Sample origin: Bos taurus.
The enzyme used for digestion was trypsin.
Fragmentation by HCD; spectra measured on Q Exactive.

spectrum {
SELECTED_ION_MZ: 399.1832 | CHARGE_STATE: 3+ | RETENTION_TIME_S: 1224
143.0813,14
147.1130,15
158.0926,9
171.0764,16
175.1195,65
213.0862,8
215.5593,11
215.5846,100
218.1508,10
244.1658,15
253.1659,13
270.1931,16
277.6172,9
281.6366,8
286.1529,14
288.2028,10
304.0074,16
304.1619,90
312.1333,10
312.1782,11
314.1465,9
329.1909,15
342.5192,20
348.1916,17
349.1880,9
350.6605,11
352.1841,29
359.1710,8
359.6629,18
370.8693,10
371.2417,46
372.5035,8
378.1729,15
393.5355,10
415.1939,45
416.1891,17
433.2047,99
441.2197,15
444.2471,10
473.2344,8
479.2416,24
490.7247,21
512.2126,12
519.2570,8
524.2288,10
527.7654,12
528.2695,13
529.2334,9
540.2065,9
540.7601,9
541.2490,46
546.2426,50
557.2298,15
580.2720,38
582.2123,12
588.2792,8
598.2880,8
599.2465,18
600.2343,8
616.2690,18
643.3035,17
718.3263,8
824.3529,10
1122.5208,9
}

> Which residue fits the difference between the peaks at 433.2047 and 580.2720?
The difference is 147.0673, which corresponds to phenylalanine (F), residue mass 147.0684.

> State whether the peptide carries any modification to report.
No.

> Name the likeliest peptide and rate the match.
NTRDEFEER (confidence 99%)

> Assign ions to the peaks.
175.1195  y1
304.1619  y2
433.2047  y3
580.2720  y4
490.7247  y7^2
541.2490  y8^2
616.2690  b5
158.0926  y1-NH3
286.1529  y2-H2O
415.1939  y3-H2O
281.6366  y4-H2O^2
599.2465  b5-NH3